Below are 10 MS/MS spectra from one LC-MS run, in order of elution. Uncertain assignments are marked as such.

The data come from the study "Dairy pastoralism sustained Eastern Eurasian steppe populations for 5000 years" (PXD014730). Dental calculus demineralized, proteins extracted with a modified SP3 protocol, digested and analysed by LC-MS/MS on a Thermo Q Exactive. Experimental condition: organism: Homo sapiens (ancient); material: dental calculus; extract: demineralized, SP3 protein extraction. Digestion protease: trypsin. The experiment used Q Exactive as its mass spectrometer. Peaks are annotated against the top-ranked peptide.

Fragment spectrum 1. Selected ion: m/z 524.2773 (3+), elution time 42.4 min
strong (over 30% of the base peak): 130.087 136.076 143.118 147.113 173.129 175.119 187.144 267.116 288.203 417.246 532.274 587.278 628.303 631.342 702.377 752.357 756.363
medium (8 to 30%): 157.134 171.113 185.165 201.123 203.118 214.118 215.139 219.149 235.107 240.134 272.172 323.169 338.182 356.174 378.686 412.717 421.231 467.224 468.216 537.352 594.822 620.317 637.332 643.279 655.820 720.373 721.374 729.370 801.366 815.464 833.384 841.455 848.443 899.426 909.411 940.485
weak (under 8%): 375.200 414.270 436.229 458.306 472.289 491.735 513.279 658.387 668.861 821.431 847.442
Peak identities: [(175.12, "y1 +R"), (288.20, "y2 +I"), (417.25, "y3 +E"), (532.27, "y4 +D"), (631.34, "y5 +V"), (702.38, "y6 +A"), (815.46, "y7 +I"), (729.37, "y12^2"), (513.28, "b4"), (628.30, "b5 +N[Deamidated]"), (756.36, "b6 +Q"), (378.69, "b6^2"), (940.49, "b8 +IA"), (720.37, "y12-H2O^2"), (201.12, "a2"), (143.12, "int(AV-CO)"), (171.11, "int(AV)")]
Match: LN[Deamidated]RQN[Deamidated]QIAVDEIR 45%; LNRQ[Deamidated]N[Deamidated]QIAVDEIR 45%
Same sequence; the site is what is uncertain.

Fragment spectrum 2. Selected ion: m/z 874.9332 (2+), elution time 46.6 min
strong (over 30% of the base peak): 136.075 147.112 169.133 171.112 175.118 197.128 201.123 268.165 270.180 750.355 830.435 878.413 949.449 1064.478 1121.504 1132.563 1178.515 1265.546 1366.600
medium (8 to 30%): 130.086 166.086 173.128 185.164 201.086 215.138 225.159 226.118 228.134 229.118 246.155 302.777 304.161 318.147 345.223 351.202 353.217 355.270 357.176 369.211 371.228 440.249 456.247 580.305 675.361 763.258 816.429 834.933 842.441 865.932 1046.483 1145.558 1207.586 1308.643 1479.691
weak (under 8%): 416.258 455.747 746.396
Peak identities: [(175.12, "y1 +R"), (345.22, "y3 +AV"), (416.26, "y4 +A"), (750.36, "y7 +GM[Dioxidation]N"), (878.41, "y8 +Q"), (949.45, "y9 +A"), (1064.48, "y10 +D"), (1121.50, "y11 +G"), (1178.52, "y12 +G"), (1265.55, "y13 +S"), (1366.60, "y14 +T"), (1479.69, "y15 +L"), (171.11, "b2 +IG"), (270.18, "b3 +V"), (865.93, "precursor-H2O^2"), (197.13, "int(LT-H2O)"), (215.14, "int(LT)"), (371.23, "int(GVLT)")]
Match: IGVLTSGGDAQGM[Dioxidation]NAAVR 85%
Elemental formula: C70H121N23O27S

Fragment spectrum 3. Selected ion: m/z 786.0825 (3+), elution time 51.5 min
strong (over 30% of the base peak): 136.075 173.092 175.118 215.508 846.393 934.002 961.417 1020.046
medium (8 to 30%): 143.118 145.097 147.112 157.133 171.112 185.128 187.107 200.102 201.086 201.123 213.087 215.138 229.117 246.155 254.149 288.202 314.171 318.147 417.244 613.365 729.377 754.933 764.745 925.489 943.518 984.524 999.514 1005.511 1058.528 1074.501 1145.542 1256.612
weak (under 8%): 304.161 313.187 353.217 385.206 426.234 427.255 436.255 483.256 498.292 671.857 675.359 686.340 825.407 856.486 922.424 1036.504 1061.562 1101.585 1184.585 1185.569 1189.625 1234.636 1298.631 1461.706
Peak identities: [(175.12, "y1 +R"), (288.20, "y2 +I"), (417.24, "y3 +E"), (943.52, "y8"), (671.86, "y11^2 +RQN[Deamidated]"), (934.00, "y16^2"), (984.52, "y17^2 +T"), (1020.05, "y18^2 +A"), (729.38, "y19^3 +M[Oxidation]"), (171.11, "b2 +GL"), (318.15, "b3 +M[Oxidation]"), (925.49, "y16-NH3^2"), (254.15, "b3-CH4SO"), (426.23, "b5-CH4SO"), (143.12, "a2"), (764.75, "precursor-CH4SO^3"), (313.19, "int(QIA)")]
Match: GLM[Oxidation]ATPAKLN[Deamidated]RQN[Deamidated]QIAVDEIR 70%; GLM[Oxidation]ATPAKLN[Deamidated]RQ[Deamidated]NQIAVDEIR 15%; GLM[Oxidation]ATPAKLNRQ[Deamidated]N[Deamidated]QIAVDEIR 5%
Same sequence; the site is what is uncertain.

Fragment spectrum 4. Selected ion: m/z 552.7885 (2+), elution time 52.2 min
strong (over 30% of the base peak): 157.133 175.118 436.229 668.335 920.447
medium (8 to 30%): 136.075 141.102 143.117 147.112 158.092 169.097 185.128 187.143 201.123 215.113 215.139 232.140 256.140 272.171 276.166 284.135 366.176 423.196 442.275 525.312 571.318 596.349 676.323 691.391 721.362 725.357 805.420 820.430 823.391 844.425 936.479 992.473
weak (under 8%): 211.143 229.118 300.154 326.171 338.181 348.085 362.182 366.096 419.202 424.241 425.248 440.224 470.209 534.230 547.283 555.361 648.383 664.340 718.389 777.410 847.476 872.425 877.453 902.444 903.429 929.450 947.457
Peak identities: [(175.12, "y1 +R"), (232.14, "y2 +G"), (442.28, "y4 +PI"), (555.36, "y5 +I"), (718.39, "y6 +M[Dioxidation]"), (805.42, "y7 +S"), (920.45, "y8 +D"), (185.13, "b2 +AI"), (300.15, "b3 +D"), (158.09, "y1-NH3"), (215.11, "y2-NH3"), (425.25, "y4-NH3"), (902.44, "y8-H2O"), (903.43, "y8-NH3"), (157.13, "a2"), (348.09, "int(DSM[Dioxidation]-H2O)"), (366.10, "int(DSM[Dioxidation])")]
Match: AIDSM[Dioxidation]IPIGR 90%
Elemental formula: C46H81N13O16S

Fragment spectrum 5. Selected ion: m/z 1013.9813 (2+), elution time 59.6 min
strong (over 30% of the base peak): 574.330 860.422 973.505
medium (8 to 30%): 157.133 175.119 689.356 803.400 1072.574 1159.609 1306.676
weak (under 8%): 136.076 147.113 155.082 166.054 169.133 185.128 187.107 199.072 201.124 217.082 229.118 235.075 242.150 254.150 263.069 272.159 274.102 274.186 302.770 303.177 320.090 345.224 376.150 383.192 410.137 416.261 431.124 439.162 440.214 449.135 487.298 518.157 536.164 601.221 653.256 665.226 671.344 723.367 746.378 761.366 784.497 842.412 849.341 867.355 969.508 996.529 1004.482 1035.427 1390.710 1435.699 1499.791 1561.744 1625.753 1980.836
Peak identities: [(175.12, "y1 +R"), (274.19, "y2 +V"), (345.22, "y3 +A"), (416.26, "y4 +A"), (487.30, "y5 +A"), (574.33, "y6 +S"), (689.36, "y7 +D"), (746.38, "y8 +G"), (803.40, "y9 +G"), (860.42, "y10 +G"), (973.51, "y11 +I"), (1072.57, "y12 +V"), (1159.61, "y13 +S"), (1306.68, "y14 +F"), (1625.75, "y17 +GDM[Oxidation]"), (185.13, "b2 +AL"), (272.16, "b3 +S"), (867.36, "b8"), (671.34, "y7-H2O"), (842.41, "y10-H2O"), (1435.70, "y15-H2O"), (254.15, "b3-H2O"), (383.19, "b4-H2O"), (440.21, "b5-H2O"), (849.34, "b8-H2O"), (157.13, "a2"), (1004.48, "precursor-H2O^2"), (187.11, "int(SV)"), (199.07, "int(SE-H2O)"), (201.12, "int(LS)"), (217.08, "int(SE)"), (235.08, "int(DM[Oxidation]-CO)"), (242.15, "int(AAV)"), (263.07, "int(DM[Oxidation])"), (274.10, "int(SEG)"), (320.09, "int(GDM[Oxidation])"), (410.14, "int(DM[Oxidation]F)"), (449.14, "int(EGDM[Oxidation])")]
Match: ALSEGDM[Oxidation]FSVIGGGDSAAAVR via the M+1 peak 99%
Elemental formula: C84H136N24O32S

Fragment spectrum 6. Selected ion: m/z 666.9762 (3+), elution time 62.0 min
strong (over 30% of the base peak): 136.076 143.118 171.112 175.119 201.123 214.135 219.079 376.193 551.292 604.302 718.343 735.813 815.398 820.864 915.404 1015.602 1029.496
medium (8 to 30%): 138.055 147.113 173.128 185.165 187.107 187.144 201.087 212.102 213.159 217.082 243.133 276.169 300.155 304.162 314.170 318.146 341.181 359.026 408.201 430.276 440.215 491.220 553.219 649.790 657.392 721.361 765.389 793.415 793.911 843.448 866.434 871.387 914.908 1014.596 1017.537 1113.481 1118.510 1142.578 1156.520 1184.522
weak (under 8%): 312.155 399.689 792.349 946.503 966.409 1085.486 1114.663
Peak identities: [(175.12, "y1 +R"), (376.19, "y3 +SN"), (491.22, "y4 +D"), (604.30, "y5 +L"), (718.34, "y6 +N"), (815.40, "y7 +P"), (408.20, "y7^2"), (649.79, "y12^2"), (735.81, "y14^2 +GD"), (792.35, "y15^2 +L"), (820.86, "y16^2 +G"), (871.39, "y17^2 +T"), (914.91, "y18^2 +S"), (171.11, "b2 +GL"), (966.41, "b11"), (1113.48, "b12 +F"), (1184.52, "b13 +A"), (399.69, "y7-NH3^2"), (341.18, "b4-H2O"), (143.12, "a2"), (1085.49, "a12"), (1156.52, "a13"), (440.22, "int(PNLD)"), (915.40, "y18^2 iso1")]
Match: GLSTGLGDEGGFAPNLDSNR + a sodium ion in place of a proton (+21.982 Da) (site open) 90%

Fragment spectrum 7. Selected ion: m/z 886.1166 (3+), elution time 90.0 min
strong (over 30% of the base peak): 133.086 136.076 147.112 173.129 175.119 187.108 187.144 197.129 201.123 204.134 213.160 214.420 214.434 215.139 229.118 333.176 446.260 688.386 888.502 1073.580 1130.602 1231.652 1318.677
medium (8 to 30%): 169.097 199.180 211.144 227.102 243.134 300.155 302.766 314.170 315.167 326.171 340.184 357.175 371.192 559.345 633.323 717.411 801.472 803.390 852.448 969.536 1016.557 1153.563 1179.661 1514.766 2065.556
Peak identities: [(147.11, "y1 +K"), (204.13, "y2 +G"), (333.18, "y3 +E"), (446.26, "y4 +L"), (559.35, "y5 +L"), (688.39, "y6 +E"), (801.47, "y7 +L"), (888.50, "y8 +S"), (1016.56, "y10 +GA"), (1073.58, "y11 +G"), (1130.60, "y12 +G"), (1231.65, "y13 +T"), (1318.68, "y14 +S"), (215.14, "b2 +TL"), (187.11, "y2-NH3"), (315.17, "y3-H2O"), (197.13, "b2-H2O"), (187.14, "a2"), (173.13, "int(IS-CO)"), (201.12, "int(IS)"), (243.13, "int(LE)"), (300.16, "int(LEG)")]
Match: TLGFDESTFSHISTGGGASLELLEGK via the M+3 peak 90%
Elemental formula: C116H181N29O42

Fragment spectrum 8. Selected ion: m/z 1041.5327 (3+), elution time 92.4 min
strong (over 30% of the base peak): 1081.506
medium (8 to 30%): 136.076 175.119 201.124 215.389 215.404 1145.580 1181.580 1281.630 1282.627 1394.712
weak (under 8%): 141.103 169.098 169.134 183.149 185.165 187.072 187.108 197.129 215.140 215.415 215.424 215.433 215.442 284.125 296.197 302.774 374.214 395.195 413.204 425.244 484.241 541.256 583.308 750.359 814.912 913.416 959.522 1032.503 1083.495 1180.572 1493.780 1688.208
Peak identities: [(175.12, "y1 +R"), (374.21, "y3 +AQ"), (750.36, "y6 +FND"), (913.42, "y7 +Y"), (1081.51, "y9 +PA"), (541.26, "y9^2"), (1180.57, "y10 +V"), (1281.63, "y11 +T"), (1394.71, "y12 +I"), (1493.78, "y13 +V"), (959.52, "b9"), (1145.58, "b11 +GE"), (814.91, "b16^2"), (296.20, "b3-NH3"), (141.10, "int(PA-CO)"), (169.10, "int(PA)"), (169.13, "int(PV-CO)"), (187.07, "int(AD)"), (197.13, "int(PV)"), (201.12, "int(VT)"), (215.14, "int(IT)"), (284.13, "int(GEP)"), (413.20, "int(PVTD)"), (484.24, "int(PVTDA)"), (583.31, "int(PVTDAV)"), (136.08, "imm(Y)"), (1181.58, "y10 iso1"), (1282.63, "y11 iso1")]
Match: LKADAEAFLGEPVTDAVITVPAYFNDAQR via the M+1 peak 90%
Elemental formula: C141H217N35O45

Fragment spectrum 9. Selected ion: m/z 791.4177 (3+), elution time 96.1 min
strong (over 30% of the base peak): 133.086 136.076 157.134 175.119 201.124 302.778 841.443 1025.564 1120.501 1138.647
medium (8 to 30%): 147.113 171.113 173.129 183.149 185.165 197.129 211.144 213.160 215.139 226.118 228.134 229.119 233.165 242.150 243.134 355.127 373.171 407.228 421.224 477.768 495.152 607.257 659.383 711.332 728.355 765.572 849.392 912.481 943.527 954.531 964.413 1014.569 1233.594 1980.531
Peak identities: [(147.11, "y1 +K"), (607.26, "y5"), (849.39, "y7 +EL"), (964.41, "y8 +D"), (1120.50, "y10 +GV"), (1233.59, "y11 +L"), (728.36, "b6"), (841.44, "b7 +I"), (421.22, "b7^2"), (954.53, "b8 +I"), (477.77, "b8^2"), (1025.56, "b9 +A"), (1138.65, "b10 +I"), (373.17, "y3-H2O"), (226.12, "b2-NH3"), (711.33, "b6-NH3"), (171.11, "int(LG)"), (173.13, "int(LS-CO)"), (201.12, "int(LS)"), (215.14, "int(EL-CO)"), (229.12, "int(DI)"), (242.15, "int(LQ)"), (243.13, "int(EL)")]
Match: NKELQDIIAILGVDELSEEDK via the M+1 peak 99%
Elemental formula: C102H171N25O39

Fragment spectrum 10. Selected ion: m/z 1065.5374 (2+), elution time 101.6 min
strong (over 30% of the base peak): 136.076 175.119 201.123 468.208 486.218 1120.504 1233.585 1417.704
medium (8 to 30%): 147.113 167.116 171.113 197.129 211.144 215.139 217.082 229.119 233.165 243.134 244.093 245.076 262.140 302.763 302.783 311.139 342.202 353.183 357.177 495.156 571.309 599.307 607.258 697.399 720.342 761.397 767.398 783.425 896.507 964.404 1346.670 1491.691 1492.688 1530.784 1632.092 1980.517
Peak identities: [(147.11, "y1 +K"), (262.14, "y2 +D"), (607.26, "y5 +SEQ[Deamidated]"), (720.34, "y6 +L"), (964.40, "y8 +DE"), (1120.50, "y10 +GV"), (1233.59, "y11 +L"), (1346.67, "y12 +I"), (1417.70, "y13 +A"), (1530.78, "y14 +I"), (243.13, "b2 +EL"), (486.22, "b4 +QD"), (599.31, "b5 +I"), (783.43, "b7 +IA"), (896.51, "b8 +I"), (353.18, "b3-H2O"), (468.21, "b4-H2O"), (215.14, "a2"), (571.31, "a5"), (171.11, "int(LG)"), (201.12, "int(LS)"), (217.08, "int(SE)"), (229.12, "int(DI)"), (244.09, "int(QD)"), (245.08, "int(DE)"), (342.20, "int(DII)"), (357.18, "int(LQD)")]
Match: ELQDIIAILGVDELSEQ[Deamidated]DK via the M+1 peak 90%
Elemental formula: C92H153N21O36